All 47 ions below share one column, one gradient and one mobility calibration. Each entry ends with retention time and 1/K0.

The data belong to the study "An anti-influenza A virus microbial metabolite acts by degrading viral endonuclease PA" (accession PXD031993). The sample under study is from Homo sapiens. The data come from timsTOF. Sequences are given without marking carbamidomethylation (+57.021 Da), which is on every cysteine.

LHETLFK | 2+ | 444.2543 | 20.3 min | 0.820
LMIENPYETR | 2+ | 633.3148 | 40.2 min | 0.965
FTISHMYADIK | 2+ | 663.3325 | 41.8 min | 1.009
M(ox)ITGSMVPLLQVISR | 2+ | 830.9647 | 81.6 min | 1.089
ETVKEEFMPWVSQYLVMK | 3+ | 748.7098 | 80.7 min | 0.898
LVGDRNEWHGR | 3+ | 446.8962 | 9.2 min | 0.763
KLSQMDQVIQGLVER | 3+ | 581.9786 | 60.7 min | 0.828
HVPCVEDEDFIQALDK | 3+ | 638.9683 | 55.9 min | 0.945
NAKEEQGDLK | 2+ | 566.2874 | 6.7 min | 0.892
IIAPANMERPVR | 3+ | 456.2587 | 25.8 min | 0.817
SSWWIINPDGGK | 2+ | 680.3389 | 65.5 min | 0.957
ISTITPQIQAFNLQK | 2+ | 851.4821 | 59.9 min | 1.094
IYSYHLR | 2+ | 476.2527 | 18.5 min | 0.865
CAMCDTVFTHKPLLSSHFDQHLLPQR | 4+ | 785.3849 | 50.4 min | 1.005
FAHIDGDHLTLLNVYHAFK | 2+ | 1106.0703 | 60.8 min | 1.297
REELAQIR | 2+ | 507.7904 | 12.2 min | 0.857
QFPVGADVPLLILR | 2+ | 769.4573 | 84.2 min | 1.040
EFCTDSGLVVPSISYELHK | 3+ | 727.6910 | 62.6 min | 1.029
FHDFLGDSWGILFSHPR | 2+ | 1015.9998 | 78.1 min | 1.243
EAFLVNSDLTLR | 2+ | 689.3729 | 60.1 min | 0.987
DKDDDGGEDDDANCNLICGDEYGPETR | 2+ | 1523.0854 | 35.6 min | 1.342
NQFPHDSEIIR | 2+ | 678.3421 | 24.6 min | 0.990
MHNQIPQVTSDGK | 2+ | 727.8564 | 15.4 min | 1.006
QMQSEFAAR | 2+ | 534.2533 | 16.0 min | 0.895
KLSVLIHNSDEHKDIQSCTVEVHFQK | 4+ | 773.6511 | 30.7 min | 0.992
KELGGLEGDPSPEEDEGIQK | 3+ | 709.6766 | 26.7 min | 0.888
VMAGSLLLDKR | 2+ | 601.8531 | 34.7 min | 0.966
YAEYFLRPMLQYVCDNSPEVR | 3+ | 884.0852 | 77.4 min | 0.962
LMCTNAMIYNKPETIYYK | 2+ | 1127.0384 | 46.0 min | 1.304
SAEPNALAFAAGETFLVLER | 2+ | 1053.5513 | 87.4 min | 1.200
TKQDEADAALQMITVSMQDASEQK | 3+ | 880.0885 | 73.8 min | 0.994
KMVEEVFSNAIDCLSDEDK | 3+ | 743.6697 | 62.4 min | 0.921
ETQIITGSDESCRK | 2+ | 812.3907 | 10.8 min | 1.094
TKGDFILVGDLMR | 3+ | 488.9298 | 62.4 min | 0.816
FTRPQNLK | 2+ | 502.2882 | 9.8 min | 0.878
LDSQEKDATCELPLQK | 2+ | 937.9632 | 27.7 min | 1.165
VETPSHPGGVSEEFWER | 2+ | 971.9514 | 39.5 min | 1.138
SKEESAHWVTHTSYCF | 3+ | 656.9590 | 31.7 min | 0.850
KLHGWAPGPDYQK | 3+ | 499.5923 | 17.2 min | 0.776
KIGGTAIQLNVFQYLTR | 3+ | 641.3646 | 76.1 min | 0.848
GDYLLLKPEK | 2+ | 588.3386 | 33.4 min | 0.933
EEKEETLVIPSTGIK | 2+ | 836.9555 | 39.4 min | 1.087
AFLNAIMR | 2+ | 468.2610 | 51.9 min | 0.842
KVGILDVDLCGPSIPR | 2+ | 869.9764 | 60.7 min | 1.094
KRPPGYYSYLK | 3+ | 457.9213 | 17.6 min | 0.840
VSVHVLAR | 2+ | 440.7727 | 16.7 min | 0.823
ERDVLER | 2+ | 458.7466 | 8.4 min | 0.802